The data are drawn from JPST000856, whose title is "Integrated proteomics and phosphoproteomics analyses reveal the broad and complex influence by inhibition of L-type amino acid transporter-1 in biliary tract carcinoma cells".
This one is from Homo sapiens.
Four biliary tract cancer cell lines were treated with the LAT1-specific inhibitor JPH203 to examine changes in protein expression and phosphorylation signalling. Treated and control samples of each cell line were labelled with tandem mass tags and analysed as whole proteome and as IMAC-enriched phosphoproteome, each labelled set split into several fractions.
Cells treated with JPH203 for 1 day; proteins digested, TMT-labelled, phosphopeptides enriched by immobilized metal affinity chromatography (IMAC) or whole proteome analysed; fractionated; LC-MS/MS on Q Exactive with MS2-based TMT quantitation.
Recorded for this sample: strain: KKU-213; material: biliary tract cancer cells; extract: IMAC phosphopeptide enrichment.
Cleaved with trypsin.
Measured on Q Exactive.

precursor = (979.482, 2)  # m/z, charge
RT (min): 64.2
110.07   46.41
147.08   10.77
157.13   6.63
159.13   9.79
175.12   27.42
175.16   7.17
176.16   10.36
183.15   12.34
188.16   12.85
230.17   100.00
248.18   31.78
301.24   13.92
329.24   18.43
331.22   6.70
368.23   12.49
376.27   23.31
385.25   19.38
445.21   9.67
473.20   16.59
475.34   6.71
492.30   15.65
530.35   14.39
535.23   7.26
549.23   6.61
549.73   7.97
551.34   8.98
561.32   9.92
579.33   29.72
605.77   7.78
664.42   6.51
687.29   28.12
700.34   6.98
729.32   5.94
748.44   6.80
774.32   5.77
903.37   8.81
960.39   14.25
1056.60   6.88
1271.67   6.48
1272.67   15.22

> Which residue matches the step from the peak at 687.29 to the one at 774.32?
Peak-to-peak difference 87.03; matches serine (S), residue mass 87.03.

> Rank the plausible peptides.
(+229.16)-Y(+79.97)VDSEGHLYTVPIR
Certainty: 99%
Other contenders: none

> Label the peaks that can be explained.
{"110.07": "immonium H", "175.12": "y1", "230.17": "whole tag", "368.23": "y3-NH3", "385.25": "y3", "445.21": "a1", "473.20": "b1", "549.23": "b7(2+)", "549.73": "b7(2+) iso1", "605.77": "b8(2+)", "687.29": "b3", "748.44": "y6", "774.32": "b4", "903.37": "b5", "960.39": "b6", "1271.67": "y11"}